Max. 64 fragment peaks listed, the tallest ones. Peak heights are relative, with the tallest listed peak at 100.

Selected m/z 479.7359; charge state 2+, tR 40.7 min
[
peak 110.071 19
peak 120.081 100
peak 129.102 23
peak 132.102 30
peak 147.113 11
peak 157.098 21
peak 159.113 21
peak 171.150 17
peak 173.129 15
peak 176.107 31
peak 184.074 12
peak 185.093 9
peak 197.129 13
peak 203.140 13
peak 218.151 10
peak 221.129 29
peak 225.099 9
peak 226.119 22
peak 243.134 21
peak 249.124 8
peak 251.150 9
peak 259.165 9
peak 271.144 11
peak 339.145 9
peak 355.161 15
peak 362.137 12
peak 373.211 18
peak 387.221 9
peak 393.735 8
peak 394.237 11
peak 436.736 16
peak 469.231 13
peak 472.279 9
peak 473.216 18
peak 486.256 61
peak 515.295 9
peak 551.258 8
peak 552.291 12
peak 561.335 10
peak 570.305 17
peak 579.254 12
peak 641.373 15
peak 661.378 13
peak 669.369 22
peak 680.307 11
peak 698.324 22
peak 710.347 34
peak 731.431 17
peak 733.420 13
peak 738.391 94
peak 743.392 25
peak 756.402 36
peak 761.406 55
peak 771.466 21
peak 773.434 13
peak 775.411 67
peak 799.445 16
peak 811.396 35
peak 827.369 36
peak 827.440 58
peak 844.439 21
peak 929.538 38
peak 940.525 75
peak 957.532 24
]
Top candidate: FTSHPQEL (99%)
Modified residues: none
Error: +1.7 ppm
Intensity explained: 30%
From protein: Nephrocystin-4 (NPHP4, O75161)
Residues: 1264-1271
Taxon: Homo sapiens
Fragment ions: 110.071: imm. H, 120.081: imm. F, 132.102: y_1, 221.129: a_2, 243.134: y_2-18, 249.124: b_2, 355.161: internal-PQE, 469.231: y_4-17, 473.216: b_4, 486.256: y_4, 698.324: b_6, 710.347: y_6, 811.396: y_7, 827.369: b_7

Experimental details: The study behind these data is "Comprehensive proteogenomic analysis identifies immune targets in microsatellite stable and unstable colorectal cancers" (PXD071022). Sample organism: Homo sapiens. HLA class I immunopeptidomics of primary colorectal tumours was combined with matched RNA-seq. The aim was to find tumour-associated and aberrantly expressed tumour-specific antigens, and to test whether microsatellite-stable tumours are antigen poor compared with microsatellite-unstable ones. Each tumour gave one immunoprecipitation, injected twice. Conditions of this sample: material: primary tumor tissue (colon); clinical group: gastrointestinal stromal tumor; extract: HLA class I peptides (W6/32 immunoprecipitation). Was there a digestion step? No, the peptides were measured without protease treatment. These spectra were measured on Orbitrap Ascend.